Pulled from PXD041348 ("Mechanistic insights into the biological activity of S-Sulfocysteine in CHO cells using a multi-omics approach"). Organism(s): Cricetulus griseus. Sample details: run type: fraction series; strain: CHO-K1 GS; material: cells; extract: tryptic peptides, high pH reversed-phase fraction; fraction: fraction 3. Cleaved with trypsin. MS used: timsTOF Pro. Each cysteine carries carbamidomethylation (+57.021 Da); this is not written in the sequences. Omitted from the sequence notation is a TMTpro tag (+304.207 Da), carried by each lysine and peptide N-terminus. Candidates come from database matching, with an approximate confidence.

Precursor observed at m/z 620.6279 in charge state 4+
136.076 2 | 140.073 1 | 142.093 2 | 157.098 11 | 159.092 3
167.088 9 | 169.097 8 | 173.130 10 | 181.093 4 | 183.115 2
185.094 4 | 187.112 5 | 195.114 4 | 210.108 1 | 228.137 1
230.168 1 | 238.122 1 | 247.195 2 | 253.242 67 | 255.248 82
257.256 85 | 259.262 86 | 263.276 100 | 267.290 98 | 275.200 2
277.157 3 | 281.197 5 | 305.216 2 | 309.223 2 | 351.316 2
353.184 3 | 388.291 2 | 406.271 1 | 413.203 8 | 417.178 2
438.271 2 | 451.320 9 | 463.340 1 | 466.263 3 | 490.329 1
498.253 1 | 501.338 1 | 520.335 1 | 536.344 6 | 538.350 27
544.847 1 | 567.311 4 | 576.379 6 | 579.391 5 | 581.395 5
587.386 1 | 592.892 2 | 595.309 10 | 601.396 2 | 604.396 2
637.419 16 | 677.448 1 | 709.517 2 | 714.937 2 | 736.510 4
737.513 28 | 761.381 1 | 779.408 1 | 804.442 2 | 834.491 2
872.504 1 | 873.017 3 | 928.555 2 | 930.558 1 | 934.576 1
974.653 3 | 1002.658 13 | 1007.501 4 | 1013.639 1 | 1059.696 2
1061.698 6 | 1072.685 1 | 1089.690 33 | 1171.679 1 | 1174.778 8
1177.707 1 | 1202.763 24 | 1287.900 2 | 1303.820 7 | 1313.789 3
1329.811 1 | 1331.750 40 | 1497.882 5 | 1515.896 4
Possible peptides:
1. KPPASLEPSLDVVSK (confidence 99%)
Modified residues: only the fixed ones
Formula: C94[13C]21H194N20[15N]6O32
Theoretical neutral mass: 2478.4879 Da
Matched intensity: 20%
Cleavages seen: 10 of 14
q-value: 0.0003
Measured neutral mass: 2478.482 Da
Order taken from the database: P2-A4, E7-P8, L10-D11
What each peak is: 451.320 -> y1, 538.350 -> y2, 637.419 -> y3, 737.513 -> b1, 1002.658 -> b4, 1089.690 -> b5, 1202.763 -> b6, 714.937 -> b8++, 1515.896 -> b9, 872.504 -> b11++, 520.335 -> y2-H2O, 834.491 -> y5-NH3, 536.344 -> b5-H2O++, 592.892 -> b6-H2O++, 1313.789 -> b7-H2O, 1497.882 -> b9-H2O, 709.517 -> a1, 1061.698 -> a5, 1174.778 -> a6, 305.216 -> tag ion